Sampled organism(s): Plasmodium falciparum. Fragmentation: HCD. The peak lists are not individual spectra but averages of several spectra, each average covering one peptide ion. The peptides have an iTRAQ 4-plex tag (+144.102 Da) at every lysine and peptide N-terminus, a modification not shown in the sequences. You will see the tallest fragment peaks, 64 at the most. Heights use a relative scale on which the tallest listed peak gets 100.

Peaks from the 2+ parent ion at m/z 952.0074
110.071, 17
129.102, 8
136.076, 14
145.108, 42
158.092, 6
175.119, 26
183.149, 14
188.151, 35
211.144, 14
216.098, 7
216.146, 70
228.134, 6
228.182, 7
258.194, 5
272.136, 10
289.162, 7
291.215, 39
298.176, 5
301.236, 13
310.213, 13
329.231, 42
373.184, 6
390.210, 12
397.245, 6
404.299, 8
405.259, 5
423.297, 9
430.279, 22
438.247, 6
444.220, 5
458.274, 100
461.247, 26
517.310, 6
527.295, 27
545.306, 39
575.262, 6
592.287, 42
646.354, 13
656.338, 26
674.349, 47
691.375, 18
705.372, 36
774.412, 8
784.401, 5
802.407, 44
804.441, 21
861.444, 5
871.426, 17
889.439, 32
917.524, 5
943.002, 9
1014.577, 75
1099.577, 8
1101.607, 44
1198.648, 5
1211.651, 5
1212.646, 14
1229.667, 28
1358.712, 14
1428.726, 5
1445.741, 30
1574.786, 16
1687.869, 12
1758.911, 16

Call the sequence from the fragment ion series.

Taking the precursor at m/z 952.0074 with its charge of 2+, we get a neutral mass of 1902.000 Da.

The y-ion series, read from the C-terminus, with a start of 19.018 (water plus a proton):
y1 175.119: +156.101 = R
y2 289.162: +114.043 = N
y3 390.210: +101.048 = T
y4 461.247: +71.037 = A
y5 592.287: +131.040 = M
y6 705.372: +113.085 = L/I
y7 804.441: +99.069 = V
y8 917.524: +113.083 = L/I
y9 1014.577: +97.053 = P
y10 1101.607: +87.030 = S
y11 1229.667: +128.060 = Q
y12 1358.712: +129.045 = E
y13 1445.741: +87.029 = S
y14 1574.786: +129.045 = E
y15 1687.869: +113.083 = L/I
Last y ion to MH+: 215.14 = A with the terminal +144.10

b series read N-terminus first; origin at a proton (1.007):
b1 216.146: +215.139 = A with the terminal +144.10
b2 329.231: +113.085 = L/I
b3 458.274: +129.043 = E
b4 545.306: +87.032 = S
b5 674.349: +129.043 = E
b6 802.407: +128.058 = Q
b7 889.439: +87.032 = S
b9 1099.577: +210.138 = a gap (could be L/I + P, in either order)
b10 1198.648: +99.071 = V

matched_peptide = ALESEQSPIVIMATNR; calculated_mass = 1902.000 Da. Note that the steps do not separate L from I.

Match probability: 0.99
Fragment assignments: y1 = 175.119 | y2 = 289.162 | y3 = 390.210 | y4 = 461.247 | y5 = 592.287 | y6 = 705.372 | y7 = 804.441 | y8 = 917.524 | y9 = 1014.577 | y10 = 1101.607 | y11 = 1229.667 | y12 = 1358.712 | y13 = 1445.741 | y14 = 1574.786 | y15 = 1687.869 | b1 = 216.146 | b2 = 329.231 | b3 = 458.274 | b4 = 545.306 | b5 = 674.349 | b6 = 802.407 | b7 = 889.439 | b9 = 1099.577 | b10 = 1198.648 | y1-NH3 = 158.092 | y2-NH3 = 272.136 | y3-NH3 = 373.184 | y4-NH3 = 444.220 | y5-NH3 = 575.262 | y11-H2O = 1211.651 | y11-NH3 = 1212.646 | y13-NH3 = 1428.726 | b4-H2O = 527.295 | b5-H2O = 656.338 | b6-H2O = 784.401 | b7-H2O = 871.426 | a1 = 188.151 | a2 = 301.236 | a3 = 430.279 | a4 = 517.310 | a5 = 646.354 | a6 = 774.412 | a7 = 861.444 | p-H2O++ = 943.002 | internal PI-CO = 183.149 | internal PI = 211.144 | internal QS = 216.098 | internal SPI = 298.176 | internal PIV = 310.213 | internal SPIV = 397.245 | internal PIVI = 423.297 | cleaved tag = 145.108